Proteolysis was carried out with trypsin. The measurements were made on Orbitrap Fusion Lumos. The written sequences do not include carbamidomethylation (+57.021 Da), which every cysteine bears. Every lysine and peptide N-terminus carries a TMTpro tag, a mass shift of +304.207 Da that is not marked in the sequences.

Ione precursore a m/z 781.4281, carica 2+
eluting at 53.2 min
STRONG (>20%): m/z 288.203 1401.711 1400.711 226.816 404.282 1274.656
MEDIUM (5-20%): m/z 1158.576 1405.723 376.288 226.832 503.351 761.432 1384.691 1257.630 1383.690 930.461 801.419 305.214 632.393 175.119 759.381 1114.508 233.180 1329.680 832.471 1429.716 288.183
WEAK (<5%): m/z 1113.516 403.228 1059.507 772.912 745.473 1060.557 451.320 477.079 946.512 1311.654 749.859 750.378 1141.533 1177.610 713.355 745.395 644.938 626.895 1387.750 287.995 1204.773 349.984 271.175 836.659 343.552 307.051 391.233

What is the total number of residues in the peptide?
Residues: 11.

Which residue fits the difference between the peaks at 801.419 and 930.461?
Gap: 129.042 | Match: glutamate (E) | Residue mass: 129.043

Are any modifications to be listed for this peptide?
None.

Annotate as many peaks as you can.
ion	m/z
y1+ +R	175.119
y2+ +I	288.203
y3+ +D	403.228
y7+	801.419
y8+ +E	930.461
y9+ +E	1059.507
y10+ +V	1158.576
b1+ +V	404.282
b2+ +V	503.351
b3+ +E	632.393
b4+ +E	761.432
b5+ +A	832.471
b6+ +N	946.512
b7+ +N	1060.557
b9+ +VD	1274.656
b10+ +I	1387.750
y2-NH3+	271.175
y6-NH3+	713.355
b9-NH3+	1257.630
a1+	376.288
precursor-NH3++	772.912
tag ion	305.214

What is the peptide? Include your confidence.
VVEEANNVDIR 99%

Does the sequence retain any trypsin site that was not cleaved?
No site was missed.

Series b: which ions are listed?
b1, b2, b3, b4, b5, b6, b7, b9 and b10.